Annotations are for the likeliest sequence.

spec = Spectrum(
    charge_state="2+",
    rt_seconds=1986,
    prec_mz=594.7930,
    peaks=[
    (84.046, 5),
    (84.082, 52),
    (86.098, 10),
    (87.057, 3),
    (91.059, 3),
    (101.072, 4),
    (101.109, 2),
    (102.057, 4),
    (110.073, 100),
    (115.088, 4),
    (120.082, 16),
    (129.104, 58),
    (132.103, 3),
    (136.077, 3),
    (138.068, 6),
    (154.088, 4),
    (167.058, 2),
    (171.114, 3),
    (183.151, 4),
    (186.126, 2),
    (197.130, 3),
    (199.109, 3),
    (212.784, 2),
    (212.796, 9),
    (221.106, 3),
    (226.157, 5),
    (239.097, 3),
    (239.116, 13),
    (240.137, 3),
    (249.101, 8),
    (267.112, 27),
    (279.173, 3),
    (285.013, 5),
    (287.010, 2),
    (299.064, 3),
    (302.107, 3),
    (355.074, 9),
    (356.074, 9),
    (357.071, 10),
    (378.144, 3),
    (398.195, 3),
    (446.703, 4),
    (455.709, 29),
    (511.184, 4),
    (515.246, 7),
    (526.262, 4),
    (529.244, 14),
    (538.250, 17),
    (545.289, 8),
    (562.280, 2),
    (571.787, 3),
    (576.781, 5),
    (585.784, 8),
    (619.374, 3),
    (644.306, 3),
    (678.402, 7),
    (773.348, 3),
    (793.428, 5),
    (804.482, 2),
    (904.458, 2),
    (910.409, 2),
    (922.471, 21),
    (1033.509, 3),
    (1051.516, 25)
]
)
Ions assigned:
  132.103 y1 +L
  279.173 y2 +F
  678.402 y5 +RKD
  793.428 y6 +D
  922.471 y7 +E
  1051.516 y8 +E
  526.262 y8 2+
  267.112 b2 +HE
  511.184 b4 +ED
  398.195 b6 2+ +RK
  910.409 b7 +D
  455.709 b7 2+
  529.244 b8 2+ +F
  904.458 y7-H2O
  1033.509 y8-H2O
  249.101 b2-H2O
  378.144 b3-H2O
  446.703 b7-H2O 2+
  239.116 a2
  585.784 prec-H2O 2+
  84.046 immonium E-H2O
  84.082 immonium K-NH3
  86.098 immonium L/I
  101.109 immonium K
  102.057 immonium E
  110.073 immonium H
  120.082 immonium F
First choice: HEEDRKDFL
How sure: 99%
Alternatives: n/a
Modifications: none
Formula: C51H77N15O18
Monoisotopic mass: 1187.5571 Da
Matched intensity: 63%
Bond coverage: 7 of 8
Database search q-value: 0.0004
Species: Homo sapiens
Observed mass: 1187.571 Da
Stretches of unproven order: R5-K6

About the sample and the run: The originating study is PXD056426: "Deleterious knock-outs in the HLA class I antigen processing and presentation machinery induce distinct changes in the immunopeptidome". Sampled organism(s): Homo sapiens. The sample: strain: HAP1; material: cultured cells; extract: HLA class I immunopeptides (W6/32 immunoprecipitation). The peptides were not produced by a protease digestion step. MS/MS on Q Exactive HF, fragmentation by HCD.